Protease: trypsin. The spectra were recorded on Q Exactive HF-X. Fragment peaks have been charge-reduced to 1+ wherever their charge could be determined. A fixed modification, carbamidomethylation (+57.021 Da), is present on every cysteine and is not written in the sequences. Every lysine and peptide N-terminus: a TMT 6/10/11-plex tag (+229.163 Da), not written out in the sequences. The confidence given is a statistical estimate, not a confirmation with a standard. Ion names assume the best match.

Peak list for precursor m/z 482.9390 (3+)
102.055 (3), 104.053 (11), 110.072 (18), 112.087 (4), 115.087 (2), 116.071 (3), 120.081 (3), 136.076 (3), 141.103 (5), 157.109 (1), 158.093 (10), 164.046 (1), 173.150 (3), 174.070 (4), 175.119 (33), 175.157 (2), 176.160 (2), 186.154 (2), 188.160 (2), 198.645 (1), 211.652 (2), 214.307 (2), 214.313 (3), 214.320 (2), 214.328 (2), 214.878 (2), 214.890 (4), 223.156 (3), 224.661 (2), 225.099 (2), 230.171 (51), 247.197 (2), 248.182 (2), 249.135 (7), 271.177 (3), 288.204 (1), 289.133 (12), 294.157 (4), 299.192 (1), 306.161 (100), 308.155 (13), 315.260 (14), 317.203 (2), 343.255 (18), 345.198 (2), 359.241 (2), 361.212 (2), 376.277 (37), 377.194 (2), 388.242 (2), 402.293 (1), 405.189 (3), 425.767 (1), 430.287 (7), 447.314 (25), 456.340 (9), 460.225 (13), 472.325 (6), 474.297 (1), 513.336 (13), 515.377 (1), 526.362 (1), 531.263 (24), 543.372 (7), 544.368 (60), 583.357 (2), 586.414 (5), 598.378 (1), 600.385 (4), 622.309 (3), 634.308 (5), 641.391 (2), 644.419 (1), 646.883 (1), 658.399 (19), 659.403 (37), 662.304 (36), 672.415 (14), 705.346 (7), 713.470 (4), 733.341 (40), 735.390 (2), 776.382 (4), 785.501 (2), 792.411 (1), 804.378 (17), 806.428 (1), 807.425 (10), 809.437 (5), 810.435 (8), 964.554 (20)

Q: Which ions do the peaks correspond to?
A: 104.053: Imm-M; 230.171: intact tag; 317.203: a1; 345.198: b1; 376.277: y1; 430.287: y2-NH3; 447.314: y2; 460.225: b2; 531.263: b3; 544.368: y3; 634.308: a4; 662.304: b4; 705.346: a5; 733.341: b5; 776.382: a6; 804.378: b6

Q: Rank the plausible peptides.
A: DDAMAAVPAK (0.99)

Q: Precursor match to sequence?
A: The computed m/z is 482.9391; the error is therefore -0.2 ppm.